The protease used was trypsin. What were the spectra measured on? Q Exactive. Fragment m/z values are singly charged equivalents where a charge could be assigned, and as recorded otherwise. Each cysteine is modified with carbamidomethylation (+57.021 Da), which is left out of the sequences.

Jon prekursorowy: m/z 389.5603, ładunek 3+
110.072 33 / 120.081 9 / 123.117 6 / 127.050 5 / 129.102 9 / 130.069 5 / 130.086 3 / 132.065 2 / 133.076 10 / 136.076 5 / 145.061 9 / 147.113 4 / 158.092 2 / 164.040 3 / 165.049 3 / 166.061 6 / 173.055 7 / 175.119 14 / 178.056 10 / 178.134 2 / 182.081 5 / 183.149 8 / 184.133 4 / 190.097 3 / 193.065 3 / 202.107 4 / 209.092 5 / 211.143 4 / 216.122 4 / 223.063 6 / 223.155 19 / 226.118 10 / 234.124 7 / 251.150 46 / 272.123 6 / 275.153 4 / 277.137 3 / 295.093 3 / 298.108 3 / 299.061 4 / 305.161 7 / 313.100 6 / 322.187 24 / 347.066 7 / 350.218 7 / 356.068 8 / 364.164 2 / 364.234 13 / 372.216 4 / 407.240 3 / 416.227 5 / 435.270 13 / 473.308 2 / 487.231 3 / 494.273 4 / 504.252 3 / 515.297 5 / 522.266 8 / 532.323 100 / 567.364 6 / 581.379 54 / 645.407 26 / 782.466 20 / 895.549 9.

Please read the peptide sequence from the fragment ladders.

The neutral mass is 1165.659 Da for the 3+ precursor at m/z 389.5603.

y fragments, read from the C-terminus, starting with one water and one proton (19.018):
y1 175.119: +156.101 = R
y2 322.187: +147.068 = F
y3 435.270: +113.083 = L/I
y4 532.323: +97.053 = P
y5 645.407: +113.084 = L/I
y6 782.466: +137.059 = H
y7 895.549: +113.083 = L/I
MH+ - last y ion: 271.12 = tentatively D + R, order unknown

Beginning at a proton (1.007), read the b ions from the N-terminus:
b2 173.055: +172.048 = tentatively D + G, order unknown
b3 272.123: +99.068 = V
b5 522.266: +250.143 = tentatively H + L/I, order unknown

Reading, N- to C-terminus: [172.048]VLHLPLFR (unresolved stretches are given as masses). Any L could be I.

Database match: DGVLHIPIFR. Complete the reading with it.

DG weighs 172.048, for the gap of 172.048.
Total: 1165.661 Da calculated, 1165.659 Da from the precursor.

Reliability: near certain
Marked peaks: [(110.072, "immonium H"), (120.081, "immonium F"), (145.061, "a2"), (158.092, "y1-NH3"), (173.055, "b2"), (175.119, "y1"), (183.149, "int. IP-CO"), (211.143, "int. IP"), (223.155, "int. LH-CO"), (251.150, "int. LH"), (272.123, "b3"), (305.161, "y2-NH3"), (322.187, "y2"), (350.218, "int. VLH"), (364.234, "int. LHI"), (407.240, "int. GVLH"), (435.270, "y3"), (494.273, "a5"), (504.252, "b5-H2O"), (515.297, "y4-NH3"), (522.266, "b5"), (532.323, "y4"), (645.407, "y5"), (782.466, "y6"), (895.549, "y7")]